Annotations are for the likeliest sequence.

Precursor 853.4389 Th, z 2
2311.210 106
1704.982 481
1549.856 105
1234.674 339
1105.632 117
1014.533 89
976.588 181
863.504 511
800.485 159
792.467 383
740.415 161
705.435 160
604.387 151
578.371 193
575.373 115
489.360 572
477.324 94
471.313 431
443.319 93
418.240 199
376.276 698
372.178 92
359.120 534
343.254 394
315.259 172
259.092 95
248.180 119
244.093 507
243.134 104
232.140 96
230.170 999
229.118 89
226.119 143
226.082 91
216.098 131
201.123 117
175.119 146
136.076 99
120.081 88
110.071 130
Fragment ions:
376.276: y1 +K[TMT6plex]
489.360: y2 +L
604.387: y3 +D
705.435: y4 +T
792.467: y5 +S
863.504: y6 +A
976.588: y7 +I
1105.632: y8 +E
1234.674: y9 +E
244.093: b2 +NE
359.120: b3 +D
226.082: b2-H2O
216.098: a2
201.123: int. DL-CO
229.118: int. DL
243.134: int. LE
259.092: int. EE
372.178: int. LEE
230.170: tag ion
Match: NEDLEEIASTDLK[TMT6plex]
Confidence: firm, 99%
Mods: a TMT 6/10/11-plex tag on K13 | Precursor mass error: +0.7 ppm | Bonds covered: 11 of 12 | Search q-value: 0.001 | From protein: Immunoglobulin-binding protein 1 (IGBP1, P78318) | Protein's organism: Homo sapiens | Measured neutral mass: 1704.863 Da

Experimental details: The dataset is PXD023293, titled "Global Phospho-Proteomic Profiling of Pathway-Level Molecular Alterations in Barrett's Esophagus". The material is from Homo sapiens. Conditions of this sample: material: esophageal biopsy; multiplexed: Barrett's esophagus, paired adjacent normal and non-Barrett's control biopsies. Proteolysis: trypsin. Recorded on Q Exactive HF-X. Multiply charged fragments may be listed at their singly charged m/z, since the data were charge-deconvoluted.